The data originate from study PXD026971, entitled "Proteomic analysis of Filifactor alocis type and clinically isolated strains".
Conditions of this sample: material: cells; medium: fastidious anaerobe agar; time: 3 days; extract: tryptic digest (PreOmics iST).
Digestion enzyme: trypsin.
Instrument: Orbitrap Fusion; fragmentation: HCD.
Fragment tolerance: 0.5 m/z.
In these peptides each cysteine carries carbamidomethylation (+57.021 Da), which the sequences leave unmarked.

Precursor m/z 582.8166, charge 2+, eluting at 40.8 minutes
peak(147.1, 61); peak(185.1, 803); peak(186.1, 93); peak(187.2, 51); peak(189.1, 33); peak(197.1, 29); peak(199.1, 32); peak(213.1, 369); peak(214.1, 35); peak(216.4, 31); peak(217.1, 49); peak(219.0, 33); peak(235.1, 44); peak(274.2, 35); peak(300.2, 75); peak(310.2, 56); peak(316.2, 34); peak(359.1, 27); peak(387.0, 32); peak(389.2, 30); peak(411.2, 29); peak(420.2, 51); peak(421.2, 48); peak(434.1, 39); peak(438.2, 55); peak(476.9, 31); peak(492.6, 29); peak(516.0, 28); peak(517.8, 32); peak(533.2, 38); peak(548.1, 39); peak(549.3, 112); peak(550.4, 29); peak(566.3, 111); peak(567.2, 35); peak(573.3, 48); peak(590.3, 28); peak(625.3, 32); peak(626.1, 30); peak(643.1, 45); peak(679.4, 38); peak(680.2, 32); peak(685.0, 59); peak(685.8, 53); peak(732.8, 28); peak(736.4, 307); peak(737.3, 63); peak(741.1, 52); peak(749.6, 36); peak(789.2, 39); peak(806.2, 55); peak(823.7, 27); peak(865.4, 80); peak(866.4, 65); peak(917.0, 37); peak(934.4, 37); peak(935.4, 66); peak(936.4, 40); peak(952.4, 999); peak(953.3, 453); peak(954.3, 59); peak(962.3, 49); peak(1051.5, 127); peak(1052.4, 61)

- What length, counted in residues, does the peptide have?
  It contains 10 residues.

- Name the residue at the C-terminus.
  The residue is lysine (K).

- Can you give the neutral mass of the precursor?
  A neutral mass of 1163.619 Da follows from (m/z − 1.00728) × 2.

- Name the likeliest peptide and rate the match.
  IVSEGIQQYK (almost certain, 99%)

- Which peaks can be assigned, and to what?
  y1 147.1; a2 185.1; b2 213.1; b3 300.2; y2 310.2; b4-H2O 411.2; y3-H2O 420.2; y3 438.2; y4-NH3 549.3; y4-NH3 13C 550.4; y4 566.3; y4 13C 567.2; y5 679.4; y6 736.4; y6 13C 737.3; y7 865.4; y8-H2O 934.4; y8-NH3 935.4; y8-NH3 13C 936.4; y8 952.4; y8 13C 953.3; y9 1051.5; y9 13C 1052.4

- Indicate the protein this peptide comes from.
  FeS assembly ATPase SufC (sufC, D6GQY1), residues 183 to 192.

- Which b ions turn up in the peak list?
  b2 and b3.